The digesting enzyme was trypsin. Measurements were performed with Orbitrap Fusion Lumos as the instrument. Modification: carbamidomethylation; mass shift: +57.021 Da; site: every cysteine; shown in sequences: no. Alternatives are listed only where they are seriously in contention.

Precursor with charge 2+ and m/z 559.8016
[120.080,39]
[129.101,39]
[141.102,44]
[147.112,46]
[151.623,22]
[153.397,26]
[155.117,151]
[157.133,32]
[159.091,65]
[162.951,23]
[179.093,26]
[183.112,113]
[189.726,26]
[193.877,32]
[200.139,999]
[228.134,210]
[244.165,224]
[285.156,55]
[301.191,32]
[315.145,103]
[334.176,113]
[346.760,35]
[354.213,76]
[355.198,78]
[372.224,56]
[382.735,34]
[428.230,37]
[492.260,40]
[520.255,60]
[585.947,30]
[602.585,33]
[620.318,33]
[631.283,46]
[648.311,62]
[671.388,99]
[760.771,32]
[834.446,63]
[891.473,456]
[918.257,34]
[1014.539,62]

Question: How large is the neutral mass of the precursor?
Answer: A neutral mass of 1117.589 Da follows from (m/z − 1.00728) × 2.

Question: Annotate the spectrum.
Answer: y1 +K at 147.112; y2 +P at 244.165; y3 +Q at 372.224; y5 +LW at 671.388; y6 +Y at 834.446; y7 +G at 891.473; b2 +NI at 228.134; b3 +G at 285.156; y1-H2O at 129.101; y3-H2O at 354.213; y3-NH3 at 355.198; a2 at 200.139; internal WQ at 315.145; internal IGY at 334.176; internal LWQ at 428.230; internal GYLW at 520.255; immonium W at 159.091

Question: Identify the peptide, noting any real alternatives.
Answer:
1) NIGYLWQPK 0.99

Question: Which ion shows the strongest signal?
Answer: m/z 200.139 is a2: the first 2 residues (NI), charge 1+, minus CO.

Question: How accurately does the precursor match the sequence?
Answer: Theory gives m/z 559.8033; the error is then -3.0 ppm.

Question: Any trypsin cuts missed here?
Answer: It has none.